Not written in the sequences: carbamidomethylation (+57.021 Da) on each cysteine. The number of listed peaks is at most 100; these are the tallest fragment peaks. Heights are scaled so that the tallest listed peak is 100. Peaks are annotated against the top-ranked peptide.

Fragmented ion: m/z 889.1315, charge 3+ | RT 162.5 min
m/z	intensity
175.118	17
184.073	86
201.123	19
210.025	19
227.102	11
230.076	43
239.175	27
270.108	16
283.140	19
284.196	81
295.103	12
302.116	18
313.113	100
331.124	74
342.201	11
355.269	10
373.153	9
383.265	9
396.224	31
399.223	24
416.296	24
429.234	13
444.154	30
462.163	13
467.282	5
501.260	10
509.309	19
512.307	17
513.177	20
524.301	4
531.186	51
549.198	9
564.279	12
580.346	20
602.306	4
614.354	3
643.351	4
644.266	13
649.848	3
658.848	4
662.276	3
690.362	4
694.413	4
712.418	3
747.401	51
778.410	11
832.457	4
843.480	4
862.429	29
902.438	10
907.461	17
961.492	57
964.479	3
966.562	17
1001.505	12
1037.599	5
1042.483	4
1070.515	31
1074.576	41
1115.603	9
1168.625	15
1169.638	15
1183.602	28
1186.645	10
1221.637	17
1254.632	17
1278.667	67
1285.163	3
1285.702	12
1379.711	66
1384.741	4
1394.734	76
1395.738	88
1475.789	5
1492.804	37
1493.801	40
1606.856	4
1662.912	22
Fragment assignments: y1 +R at 175.118 | y3 +LK at 416.296 | y6 +TDD at 747.401 | y7 +D at 862.429 | y8 +V at 961.492 | y9 +I at 1074.576 | y10 +F at 1221.637 | y11 +G at 1278.667 | y12 +T at 1379.711 | y12^2 at 690.362 | y13 +L at 1492.804 | y15 +GL at 1662.912 | b2 +[Carbamyl]-DA at 230.076 | b3 +T at 331.124 | b4 +M at 462.163 | b5 +S at 549.198 | b6 +I at 662.276 | y13-NH3 at 1475.789 | b3-H2O at 313.113 | b4-H2O at 444.154 | b5-H2O at 531.186 | b6-H2O at 644.266 | b10-H2O at 1042.483 | internal SI at 201.123 | internal IGL at 284.196 | internal ILD at 342.201 | internal LDIG at 399.223 | internal SILD at 429.234 | y13 M+1 at 1493.801
Top candidate: [Carbamyl]-DATMSILDIGLLTGFIVDTDDLKR
Certainty: 90%
Modified residues: carbamylation on the N-terminus | Elemental formula: C116H193N29O40S | Calculated monoisotopic mass: 2664.3680 Da | Precursor error: +1.7 ppm | Intensity explained: 55%

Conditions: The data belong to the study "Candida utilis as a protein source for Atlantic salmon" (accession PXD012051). The sample was taken from Salmo salar. Conditions of this sample: material: blood plasma. Proteins were subjected to digestion with trypsin. Run on Q Exactive.